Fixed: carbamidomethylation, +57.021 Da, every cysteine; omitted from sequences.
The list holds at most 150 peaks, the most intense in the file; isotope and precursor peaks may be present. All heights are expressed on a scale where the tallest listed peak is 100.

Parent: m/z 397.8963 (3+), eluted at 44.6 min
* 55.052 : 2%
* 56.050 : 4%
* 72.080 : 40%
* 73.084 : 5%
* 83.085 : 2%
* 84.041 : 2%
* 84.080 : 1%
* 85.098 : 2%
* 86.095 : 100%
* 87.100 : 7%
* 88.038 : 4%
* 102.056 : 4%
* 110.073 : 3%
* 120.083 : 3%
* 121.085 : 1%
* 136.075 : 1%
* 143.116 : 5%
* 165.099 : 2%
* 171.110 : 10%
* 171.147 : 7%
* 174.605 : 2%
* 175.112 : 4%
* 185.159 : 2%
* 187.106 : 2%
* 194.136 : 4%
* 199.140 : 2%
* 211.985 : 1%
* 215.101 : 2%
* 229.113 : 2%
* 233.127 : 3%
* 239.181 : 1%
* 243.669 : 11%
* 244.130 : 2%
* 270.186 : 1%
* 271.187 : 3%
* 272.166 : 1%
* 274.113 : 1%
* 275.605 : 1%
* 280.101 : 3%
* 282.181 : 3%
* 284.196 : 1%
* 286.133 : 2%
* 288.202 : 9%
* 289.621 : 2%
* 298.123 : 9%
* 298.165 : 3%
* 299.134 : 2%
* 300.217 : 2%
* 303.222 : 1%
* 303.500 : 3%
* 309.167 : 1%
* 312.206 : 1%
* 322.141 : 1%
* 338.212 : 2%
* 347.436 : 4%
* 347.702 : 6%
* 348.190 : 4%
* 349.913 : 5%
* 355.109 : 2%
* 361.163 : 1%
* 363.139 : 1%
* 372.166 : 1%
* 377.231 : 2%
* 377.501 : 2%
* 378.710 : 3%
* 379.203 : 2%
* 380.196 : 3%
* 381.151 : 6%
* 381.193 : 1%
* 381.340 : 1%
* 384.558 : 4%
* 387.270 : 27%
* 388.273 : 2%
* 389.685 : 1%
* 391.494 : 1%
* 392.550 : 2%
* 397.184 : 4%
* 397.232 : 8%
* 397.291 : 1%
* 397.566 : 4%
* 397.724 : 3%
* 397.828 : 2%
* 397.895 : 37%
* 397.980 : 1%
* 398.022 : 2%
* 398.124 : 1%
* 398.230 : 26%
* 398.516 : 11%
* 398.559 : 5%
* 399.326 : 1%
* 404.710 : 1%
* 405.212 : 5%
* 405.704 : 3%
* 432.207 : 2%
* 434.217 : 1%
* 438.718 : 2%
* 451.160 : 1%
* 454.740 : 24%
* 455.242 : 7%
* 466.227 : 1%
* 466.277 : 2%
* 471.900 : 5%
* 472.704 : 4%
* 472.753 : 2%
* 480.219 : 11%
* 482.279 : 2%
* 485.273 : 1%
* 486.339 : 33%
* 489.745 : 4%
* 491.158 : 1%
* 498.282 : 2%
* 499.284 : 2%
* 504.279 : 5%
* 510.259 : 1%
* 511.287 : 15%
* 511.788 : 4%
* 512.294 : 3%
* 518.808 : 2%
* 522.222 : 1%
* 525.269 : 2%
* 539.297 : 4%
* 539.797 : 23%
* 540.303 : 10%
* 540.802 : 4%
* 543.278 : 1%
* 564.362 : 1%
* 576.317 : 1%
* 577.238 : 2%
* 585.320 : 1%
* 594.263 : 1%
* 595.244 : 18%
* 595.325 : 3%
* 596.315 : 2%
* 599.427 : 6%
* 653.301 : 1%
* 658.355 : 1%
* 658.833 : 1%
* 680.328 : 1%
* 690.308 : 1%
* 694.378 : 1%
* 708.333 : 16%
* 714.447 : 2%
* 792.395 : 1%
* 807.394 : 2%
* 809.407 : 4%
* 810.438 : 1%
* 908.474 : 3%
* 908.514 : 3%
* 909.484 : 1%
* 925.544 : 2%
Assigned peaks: 466.277 is y3 | 595.325 is y4 | 298.165 is y4++ | 694.378 is y5 | 347.702 is y5++ | 809.407 is y6 | 405.212 is y6++ | 908.474 is y7 | 454.740 is y7++ | 303.500 is y7+++ | 511.287 is y8++ | 539.797 is y9++ | 171.110 is b2 | 284.196 is b3 | 792.395 is y6-NH3 | 143.116 is a2 | 397.895 is precursor+++ | 187.106 is int(VD-CO) | 215.101 is int(VD) | 72.080 is immonium V | 84.080 is immonium K-NH3 | 86.095 is immonium L/I | 88.038 is immonium D | 102.056 is immonium E | 136.075 is immonium Y | 73.084 is immonium V isotope | 455.242 is y7++ isotope | 511.788 is y8++ isotope | 512.294 is y8++ 2nd isotope | 540.303 is y9++ isotope | 540.802 is y9++ 2nd isotope | 909.484 is y7 isotope
Best match: LGIVDVEYKR
Estimated confidence: near certain, 99%
Modifications: none
Formula: C54H90N14O16
Intensity explained: 44%
Protein match: Expansin-like A1 (L484_014354, W9RTP1)
Protein positions: 127-136
Residues whose order the peaks leave open: Y8-R10

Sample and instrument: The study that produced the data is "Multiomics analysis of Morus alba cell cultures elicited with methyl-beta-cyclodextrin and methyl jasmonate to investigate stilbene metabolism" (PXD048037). The sample was obtained from Morus alba. Experimental condition: material: suspension culture cells; extract: total protein, phenol extraction, tryptic digest. Proteolysis was carried out with trypsin. The measurements used 6550 iFunnel Q-TOF LC/MS as the mass spectrometer and CID for fragmentation.